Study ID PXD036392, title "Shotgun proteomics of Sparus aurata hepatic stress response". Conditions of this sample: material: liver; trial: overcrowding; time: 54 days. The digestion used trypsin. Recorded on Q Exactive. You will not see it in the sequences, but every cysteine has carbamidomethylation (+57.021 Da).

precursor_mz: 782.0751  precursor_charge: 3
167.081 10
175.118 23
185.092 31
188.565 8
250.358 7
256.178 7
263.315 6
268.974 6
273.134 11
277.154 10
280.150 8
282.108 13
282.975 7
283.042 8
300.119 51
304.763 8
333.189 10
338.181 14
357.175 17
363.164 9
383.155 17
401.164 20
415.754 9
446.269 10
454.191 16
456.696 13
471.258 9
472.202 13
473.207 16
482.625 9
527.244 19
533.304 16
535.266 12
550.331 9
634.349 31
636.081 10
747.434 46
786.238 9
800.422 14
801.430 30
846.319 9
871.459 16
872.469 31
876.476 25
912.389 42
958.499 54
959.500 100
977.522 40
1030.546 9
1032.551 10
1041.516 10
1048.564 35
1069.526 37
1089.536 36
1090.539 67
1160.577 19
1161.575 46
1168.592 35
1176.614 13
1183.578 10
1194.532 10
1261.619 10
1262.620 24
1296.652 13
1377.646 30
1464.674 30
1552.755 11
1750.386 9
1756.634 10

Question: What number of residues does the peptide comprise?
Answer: Length: 21 residues.

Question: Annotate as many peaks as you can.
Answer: y1 +R (175.12) | y3 +GT (333.19) | y4 +L (446.27) | y5 +S (533.30) | y6 +T (634.35) | y7 +L (747.43) | y8 +E (876.48) | y9 +T (977.52) | y10 +A (1048.56) | y11 +Q (1176.61) | b3 +IDQ (357.18) | b9 (1069.53) | b9^2+ (535.27) | b10 +V (1168.59) | b11 +Q (1296.65) | y10-H2O (1030.55)

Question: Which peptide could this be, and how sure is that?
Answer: {"IDQLERENAVQATELTSLGTR": 0.99}

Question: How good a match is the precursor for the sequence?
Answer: The calculated value is m/z 782.0749, and the resulting error is +0.2 ppm.

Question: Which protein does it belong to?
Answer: C1q domain-containing protein (A0A671X0C7), residues 45 to 65 (shared; other genes: 1).